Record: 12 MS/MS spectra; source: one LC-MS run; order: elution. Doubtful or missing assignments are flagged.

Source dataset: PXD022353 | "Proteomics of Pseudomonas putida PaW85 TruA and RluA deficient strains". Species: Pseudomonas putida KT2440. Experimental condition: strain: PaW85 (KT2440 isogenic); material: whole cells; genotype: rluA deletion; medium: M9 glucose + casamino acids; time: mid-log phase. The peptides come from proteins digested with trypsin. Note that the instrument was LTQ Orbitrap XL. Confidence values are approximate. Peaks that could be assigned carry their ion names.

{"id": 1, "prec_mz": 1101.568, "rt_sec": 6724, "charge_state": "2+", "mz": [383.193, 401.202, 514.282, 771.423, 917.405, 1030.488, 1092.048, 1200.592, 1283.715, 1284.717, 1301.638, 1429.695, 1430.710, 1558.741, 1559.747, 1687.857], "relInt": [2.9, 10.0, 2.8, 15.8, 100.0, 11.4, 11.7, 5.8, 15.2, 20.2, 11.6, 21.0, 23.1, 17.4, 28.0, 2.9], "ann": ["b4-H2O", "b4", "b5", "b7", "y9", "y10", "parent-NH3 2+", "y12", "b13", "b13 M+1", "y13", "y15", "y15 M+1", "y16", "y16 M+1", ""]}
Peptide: ALSELKEGATVAIPNEGSNSGR with an M+2 precursor (medium); or SLAELKEGATVAIPNEGSNSGR with an M+2 precursor (very low)
More than one peptide fits the precursor and some of the fragments.

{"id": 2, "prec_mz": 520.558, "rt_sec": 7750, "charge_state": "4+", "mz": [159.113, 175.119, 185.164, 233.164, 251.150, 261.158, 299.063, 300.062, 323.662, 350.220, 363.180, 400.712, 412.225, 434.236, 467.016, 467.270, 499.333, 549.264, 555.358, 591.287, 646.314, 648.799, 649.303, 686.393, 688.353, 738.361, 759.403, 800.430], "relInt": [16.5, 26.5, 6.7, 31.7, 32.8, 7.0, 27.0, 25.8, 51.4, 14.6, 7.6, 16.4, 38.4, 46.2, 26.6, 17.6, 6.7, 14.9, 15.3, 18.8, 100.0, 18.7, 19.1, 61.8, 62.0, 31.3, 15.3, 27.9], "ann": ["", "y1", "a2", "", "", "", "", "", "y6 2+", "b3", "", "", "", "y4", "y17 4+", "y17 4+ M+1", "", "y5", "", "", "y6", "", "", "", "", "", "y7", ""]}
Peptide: VLHLHGGLHLLKLPDGTTR with an M+2 precursor (fairly high)
Chemical formula: C94H157N29O24
Residues the ladder does not order: V1-L2, L4-K12, G16-T18

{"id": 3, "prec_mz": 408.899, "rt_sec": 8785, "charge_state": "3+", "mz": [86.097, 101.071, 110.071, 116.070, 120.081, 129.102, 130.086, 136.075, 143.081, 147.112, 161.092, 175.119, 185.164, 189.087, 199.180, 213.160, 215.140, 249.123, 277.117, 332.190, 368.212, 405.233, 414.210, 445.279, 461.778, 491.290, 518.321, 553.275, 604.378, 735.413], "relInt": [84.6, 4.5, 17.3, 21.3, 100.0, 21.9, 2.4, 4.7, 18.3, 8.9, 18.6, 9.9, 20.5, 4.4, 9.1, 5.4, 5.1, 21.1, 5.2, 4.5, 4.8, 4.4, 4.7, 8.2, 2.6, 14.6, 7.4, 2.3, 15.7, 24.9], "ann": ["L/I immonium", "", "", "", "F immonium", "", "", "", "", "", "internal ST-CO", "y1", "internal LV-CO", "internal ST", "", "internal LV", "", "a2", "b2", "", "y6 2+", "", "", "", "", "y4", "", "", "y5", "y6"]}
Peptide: FELVMLSTKR with an M+1 precursor (high)
Chemical formula: C55H94N14O15S
Residues the ladder does not order: F1-E2, L3-V4, S7-K9

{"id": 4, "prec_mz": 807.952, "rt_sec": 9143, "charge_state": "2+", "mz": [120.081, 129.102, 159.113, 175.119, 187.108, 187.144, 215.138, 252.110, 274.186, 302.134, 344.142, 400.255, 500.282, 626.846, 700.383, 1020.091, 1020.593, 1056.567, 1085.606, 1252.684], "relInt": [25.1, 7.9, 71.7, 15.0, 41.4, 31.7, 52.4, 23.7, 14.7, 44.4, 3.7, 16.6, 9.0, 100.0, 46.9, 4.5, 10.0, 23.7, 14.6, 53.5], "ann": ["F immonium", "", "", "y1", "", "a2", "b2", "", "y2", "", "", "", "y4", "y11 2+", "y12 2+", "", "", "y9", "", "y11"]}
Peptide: TLFPVGELEKPEVR with an M+1 precursor (fairly high)
Chemical formula: C74H120N18O22
Residues the ladder does not order: T1-L2, P4-V5, G6-K10, P11-E12

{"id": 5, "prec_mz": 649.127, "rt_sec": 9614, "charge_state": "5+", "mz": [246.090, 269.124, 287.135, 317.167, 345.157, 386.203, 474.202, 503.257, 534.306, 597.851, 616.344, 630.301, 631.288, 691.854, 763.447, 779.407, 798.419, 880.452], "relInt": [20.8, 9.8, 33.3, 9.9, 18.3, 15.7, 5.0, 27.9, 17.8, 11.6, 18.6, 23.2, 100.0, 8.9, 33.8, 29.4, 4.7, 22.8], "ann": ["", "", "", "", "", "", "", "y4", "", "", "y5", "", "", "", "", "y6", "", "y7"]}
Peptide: AHNEKIVFTNGC(cam)FDILHAGHVTYLEQAR with an M+1 precursor (low); or AHNEKIVFTN(deam)GC(cam)FDILHAGHVTYLEQAR (very low)
Deamidation and a 13C precursor both add about 1 Da.

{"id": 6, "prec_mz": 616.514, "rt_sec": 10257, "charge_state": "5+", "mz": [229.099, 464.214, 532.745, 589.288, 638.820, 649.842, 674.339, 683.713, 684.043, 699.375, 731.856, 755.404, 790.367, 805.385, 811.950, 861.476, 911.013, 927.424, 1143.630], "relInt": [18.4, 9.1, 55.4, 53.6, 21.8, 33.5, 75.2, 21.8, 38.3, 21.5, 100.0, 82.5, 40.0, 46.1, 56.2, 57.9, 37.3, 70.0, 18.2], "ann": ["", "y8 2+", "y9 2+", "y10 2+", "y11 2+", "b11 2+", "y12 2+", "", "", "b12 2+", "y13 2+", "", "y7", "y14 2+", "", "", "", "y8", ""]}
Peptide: VKLVADWNKDEVAFDAVIHHGDSDQLR with an M+1 precursor (low); or VKLVADWQKDDVAFDAVIHHGDSDQLR with an M+1 precursor (low)
More than one peptide fits the precursor and some of the fragments.

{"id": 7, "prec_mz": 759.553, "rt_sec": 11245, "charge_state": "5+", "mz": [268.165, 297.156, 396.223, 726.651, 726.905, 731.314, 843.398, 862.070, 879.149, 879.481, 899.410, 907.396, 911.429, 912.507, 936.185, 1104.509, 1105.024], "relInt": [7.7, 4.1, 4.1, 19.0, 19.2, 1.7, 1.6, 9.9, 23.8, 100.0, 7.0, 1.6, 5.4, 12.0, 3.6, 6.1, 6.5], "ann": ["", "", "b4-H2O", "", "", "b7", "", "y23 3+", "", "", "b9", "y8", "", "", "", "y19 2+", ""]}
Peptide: VTVNSDDPAYFGGYVTENFHALHTHLGMTEDQAR with an M+1 precursor (low)

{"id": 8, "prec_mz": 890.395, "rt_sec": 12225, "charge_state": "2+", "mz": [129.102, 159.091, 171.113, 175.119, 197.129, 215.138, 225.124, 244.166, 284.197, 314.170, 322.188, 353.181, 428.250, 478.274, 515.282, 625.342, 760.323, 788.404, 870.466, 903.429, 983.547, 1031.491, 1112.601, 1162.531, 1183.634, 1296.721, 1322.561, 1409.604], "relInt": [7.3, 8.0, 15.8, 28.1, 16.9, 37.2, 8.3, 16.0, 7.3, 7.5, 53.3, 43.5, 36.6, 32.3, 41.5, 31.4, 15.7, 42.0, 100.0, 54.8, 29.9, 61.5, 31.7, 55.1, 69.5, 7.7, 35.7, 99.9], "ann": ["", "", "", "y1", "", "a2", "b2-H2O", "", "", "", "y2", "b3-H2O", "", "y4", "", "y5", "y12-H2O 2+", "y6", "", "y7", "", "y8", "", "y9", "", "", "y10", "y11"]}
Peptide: ELQSC(cam)MQN(deam)YFGVFR (high)
Chemical formula: C78H114N20O24S2
Residues the ladder does not order: E1-Q3, G11-V12

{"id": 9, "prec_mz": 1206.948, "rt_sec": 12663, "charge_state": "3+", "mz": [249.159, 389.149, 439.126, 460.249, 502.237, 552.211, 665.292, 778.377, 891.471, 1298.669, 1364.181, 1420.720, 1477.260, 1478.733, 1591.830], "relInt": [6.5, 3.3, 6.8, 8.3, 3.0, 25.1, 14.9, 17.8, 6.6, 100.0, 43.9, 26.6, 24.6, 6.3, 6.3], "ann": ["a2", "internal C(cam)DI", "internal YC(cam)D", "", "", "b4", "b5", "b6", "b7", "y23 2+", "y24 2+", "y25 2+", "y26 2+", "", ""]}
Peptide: IYC(cam)DILLMPQSEALLEKEEGQQFVTGEVHIK with an M+1 precursor (low)

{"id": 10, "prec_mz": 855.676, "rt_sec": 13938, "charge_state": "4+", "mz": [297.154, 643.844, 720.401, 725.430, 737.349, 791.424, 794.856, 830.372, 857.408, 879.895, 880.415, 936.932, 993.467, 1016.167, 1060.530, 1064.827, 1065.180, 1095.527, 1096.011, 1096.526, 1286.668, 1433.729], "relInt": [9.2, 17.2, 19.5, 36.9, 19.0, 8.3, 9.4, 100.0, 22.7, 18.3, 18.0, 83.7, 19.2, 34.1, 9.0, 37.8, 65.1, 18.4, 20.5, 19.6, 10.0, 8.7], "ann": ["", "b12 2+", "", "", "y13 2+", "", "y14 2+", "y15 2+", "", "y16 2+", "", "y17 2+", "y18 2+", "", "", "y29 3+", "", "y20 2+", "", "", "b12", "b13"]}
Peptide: LLM(ox)DTLRAEGLGFLNVADSATHHEMADLYAK with an M+1 precursor (fairly high)
Chemical formula: C149H236N40O48S2
Residues the ladder does not order: M3-L11, S19-K31

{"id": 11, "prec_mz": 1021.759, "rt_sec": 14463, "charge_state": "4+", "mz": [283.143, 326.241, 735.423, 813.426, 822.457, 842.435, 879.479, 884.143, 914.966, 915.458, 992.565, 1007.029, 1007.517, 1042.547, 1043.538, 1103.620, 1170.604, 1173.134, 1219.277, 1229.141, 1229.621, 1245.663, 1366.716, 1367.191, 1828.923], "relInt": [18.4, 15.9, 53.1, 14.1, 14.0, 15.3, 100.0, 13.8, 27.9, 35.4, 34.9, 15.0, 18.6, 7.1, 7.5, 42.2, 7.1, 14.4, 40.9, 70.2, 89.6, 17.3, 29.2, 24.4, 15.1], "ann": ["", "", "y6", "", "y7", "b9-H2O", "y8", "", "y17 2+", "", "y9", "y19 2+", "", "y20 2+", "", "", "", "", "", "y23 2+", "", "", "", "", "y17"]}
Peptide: LISATDTASLITYC(cam)N(deam)PEFAAISGYSEAELIGSPHNLVR with an M+2 precursor (very low); or LISATDTASLITYC(cam)NPEFAAISGYSEAELIGSPHNLVR with an M+3 precursor (very low)
Deamidation and a 13C precursor both add about 1 Da.

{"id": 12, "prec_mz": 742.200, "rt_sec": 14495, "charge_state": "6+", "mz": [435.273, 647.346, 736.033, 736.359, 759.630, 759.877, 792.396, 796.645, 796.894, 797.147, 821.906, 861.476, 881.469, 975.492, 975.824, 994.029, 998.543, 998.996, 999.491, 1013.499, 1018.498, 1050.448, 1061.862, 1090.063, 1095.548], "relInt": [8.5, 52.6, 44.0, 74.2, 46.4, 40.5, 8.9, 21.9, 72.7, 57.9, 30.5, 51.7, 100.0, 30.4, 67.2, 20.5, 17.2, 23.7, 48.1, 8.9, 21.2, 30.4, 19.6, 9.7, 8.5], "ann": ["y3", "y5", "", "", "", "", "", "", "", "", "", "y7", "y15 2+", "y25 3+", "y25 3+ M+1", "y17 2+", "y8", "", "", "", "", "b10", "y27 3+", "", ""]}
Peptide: DLAC(cam)LGFSADLVMQSFC(cam)HTAAYPKPIDVTTHHTLPDFIR with an M+3 precursor (low)